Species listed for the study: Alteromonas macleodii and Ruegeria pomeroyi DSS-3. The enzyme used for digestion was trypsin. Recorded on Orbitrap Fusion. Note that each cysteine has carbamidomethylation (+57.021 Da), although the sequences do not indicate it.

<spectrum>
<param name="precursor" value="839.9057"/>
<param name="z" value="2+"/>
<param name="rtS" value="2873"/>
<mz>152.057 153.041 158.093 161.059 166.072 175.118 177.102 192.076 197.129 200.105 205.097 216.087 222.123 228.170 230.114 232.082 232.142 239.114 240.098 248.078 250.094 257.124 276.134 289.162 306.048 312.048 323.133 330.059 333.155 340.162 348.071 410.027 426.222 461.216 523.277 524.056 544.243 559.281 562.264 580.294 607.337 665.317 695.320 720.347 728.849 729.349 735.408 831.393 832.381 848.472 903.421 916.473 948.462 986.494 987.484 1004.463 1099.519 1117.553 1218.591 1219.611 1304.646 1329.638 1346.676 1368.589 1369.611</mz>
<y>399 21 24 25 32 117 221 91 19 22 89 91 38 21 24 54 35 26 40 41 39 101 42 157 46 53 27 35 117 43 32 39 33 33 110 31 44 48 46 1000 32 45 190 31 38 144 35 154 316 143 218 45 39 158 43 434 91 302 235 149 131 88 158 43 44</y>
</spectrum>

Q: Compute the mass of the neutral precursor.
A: Result 1677.797 Da; calc: (m/z − 1.00728) × 2.

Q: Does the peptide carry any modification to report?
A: No, none to report.

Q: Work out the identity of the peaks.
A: y1-NH3 at 158.093 | y1 at 175.118 | a2 at 177.102 | b2 at 205.097 | int(QT) at 230.114 | y2 at 232.142 | int(QQ) at 257.124 | int(FQ) at 276.134 | y3 at 289.162 | b3 at 333.155 | y4 at 426.222 | b4 at 461.216 | y5 at 523.277 | b5-H2O at 544.243 | y11(2+) at 559.281 | b5 at 562.264 | y6 at 580.294 | y13-NH3(2+) at 665.317 | y7 at 695.320 | y14-H2O(2+) at 728.849 | y14-NH3(2+) at 729.349 | parent-NH3(2+) at 831.393 | y8 at 832.381 | y9 at 903.421 | y10 at 1004.463 | b10 at 1099.519 | y11 at 1117.553 | y12 at 1218.591 | y13-NH3 at 1329.638 | y13 at 1346.676

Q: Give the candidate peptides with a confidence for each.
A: GFQQTLTAHDGPHGGR
ID confidence: almost certain, 99%

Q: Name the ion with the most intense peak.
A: The signal at m/z 580.294 corresponds to y6, namely the last 6 residues (GPHGGR), charge 1+.

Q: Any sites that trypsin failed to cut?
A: None present.

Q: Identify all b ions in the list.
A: b2, b3, b4, b5 and b10.

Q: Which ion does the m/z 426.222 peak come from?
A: m/z 426.222 is assigned as y4, that is, the last 4 residues (HGGR), charge 1+.